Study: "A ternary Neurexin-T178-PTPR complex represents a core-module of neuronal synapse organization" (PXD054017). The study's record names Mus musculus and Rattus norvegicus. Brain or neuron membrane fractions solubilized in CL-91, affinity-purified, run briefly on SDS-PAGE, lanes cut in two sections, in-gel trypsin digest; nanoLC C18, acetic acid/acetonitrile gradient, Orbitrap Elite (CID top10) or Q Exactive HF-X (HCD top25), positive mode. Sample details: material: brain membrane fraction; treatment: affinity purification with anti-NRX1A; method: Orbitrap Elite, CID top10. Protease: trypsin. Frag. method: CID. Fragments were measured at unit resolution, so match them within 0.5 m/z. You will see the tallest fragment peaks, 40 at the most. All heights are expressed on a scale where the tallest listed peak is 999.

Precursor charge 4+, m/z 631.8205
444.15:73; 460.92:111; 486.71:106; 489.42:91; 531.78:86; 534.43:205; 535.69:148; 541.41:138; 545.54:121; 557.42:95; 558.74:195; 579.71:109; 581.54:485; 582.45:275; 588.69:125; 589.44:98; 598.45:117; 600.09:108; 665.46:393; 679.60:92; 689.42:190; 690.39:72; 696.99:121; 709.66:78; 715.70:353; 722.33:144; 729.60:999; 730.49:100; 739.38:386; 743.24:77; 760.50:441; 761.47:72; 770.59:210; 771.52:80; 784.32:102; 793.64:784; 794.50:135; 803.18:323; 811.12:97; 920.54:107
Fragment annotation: 444.15 -> b12(3+), 460.92 -> y8(2+), 489.42 -> y4, 534.43 -> b4-NH3 or y9(2+), 581.54 -> b10(2+), 598.45 -> y10(2+), 665.46 -> b12(2+), 689.42 -> y6, 690.39 -> y6+i, 722.33 -> b19(3+), 729.60 -> b13(2+), 760.50 -> y7, 761.47 -> y7+i, 803.18 -> b14(2+), 920.54 -> y8
ID: KHERPESLLAPAQFC[+57.0215]AAEQDVK
Posterior probability: 0.90
Monoisotopic mass: 2523.2540 Da
Precursor error: -0.4 ppm
Bond coverage: 8 of 21
Measured neutral mass: 2523.253 Da
Order taken from the database: K1-A10, P11-A12, A17-E18, D20-K22